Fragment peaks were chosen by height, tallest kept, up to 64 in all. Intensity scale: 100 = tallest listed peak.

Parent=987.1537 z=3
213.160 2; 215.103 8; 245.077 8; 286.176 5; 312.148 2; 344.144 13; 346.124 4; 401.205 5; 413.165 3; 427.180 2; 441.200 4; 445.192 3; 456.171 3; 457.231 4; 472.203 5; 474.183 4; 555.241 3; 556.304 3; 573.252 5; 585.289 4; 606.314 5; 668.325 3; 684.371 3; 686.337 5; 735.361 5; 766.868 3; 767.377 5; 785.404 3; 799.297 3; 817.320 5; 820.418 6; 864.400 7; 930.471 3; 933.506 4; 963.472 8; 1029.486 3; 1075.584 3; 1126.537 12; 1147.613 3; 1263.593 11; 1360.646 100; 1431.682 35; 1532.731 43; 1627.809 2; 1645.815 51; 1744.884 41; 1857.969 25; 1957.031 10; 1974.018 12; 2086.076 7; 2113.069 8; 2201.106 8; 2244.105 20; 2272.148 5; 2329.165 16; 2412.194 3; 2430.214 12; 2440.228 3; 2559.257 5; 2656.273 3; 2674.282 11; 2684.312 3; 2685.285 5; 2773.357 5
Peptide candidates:
* SVVDETGADEVIVLTAPHYVEEFFHR	almost certain
Calculated mass: 2958.4400 Da; Error: -0.2 ppm; Explained intensity: 79%; Bond coverage: 21 of 25; Protein match: Indole-3-glycerol phosphate synthase (SRIMR7_08615, A0ABY3YXV2); Organism: Streptomyces rimosus; Neutral mass: 2958.439 Da; Order not fixed by the main ion series: S1-V2, F23-R26
Fragment assignments: 1360.65 = y10 | 1645.82 = y13 | 1532.73 = y12 | 1744.88 = y14 | 1431.68 = y11 | 1857.97 = y15 | 2329.17 = y20 | 344.14 = int VDE | 2430.21 = y21 | 1126.54 = y8 | 1263.59 = y9 | 2674.28 = y23 | 1957.03 = y16 | 963.47 = y7 | 245.08 = int DE | 2201.11 = y18 | 215.10 = int VD | 864.40 = y6 | 2086.08 = y17 | 286.18 = b3 | 2773.36 = y24 | 2272.15 = y19 | 2559.26 = y22 | 735.36 = y5 | 606.31 = y4 | 767.38 = y12(2+) iso1 | 401.21 = b4 | 457.23 = int DEVI | 346.12 = int DET | 2656.27 = y23-H2O | 766.87 = y12(2+) | 445.19 = int VDET | 2412.19 = y21-H2O | 213.16 = int VI | 1627.81 = y13-H2O

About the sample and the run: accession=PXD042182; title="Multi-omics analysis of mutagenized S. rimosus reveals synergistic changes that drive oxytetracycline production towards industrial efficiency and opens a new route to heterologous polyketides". In terms of species, the sample is from Streptomyces rimosus subsp. rimosus. Experimental condition: material: cells. The protease used was trypsin. The measurements were made on Q Exactive HF. The software merged each recognised isotope cluster into one peak at charge 1.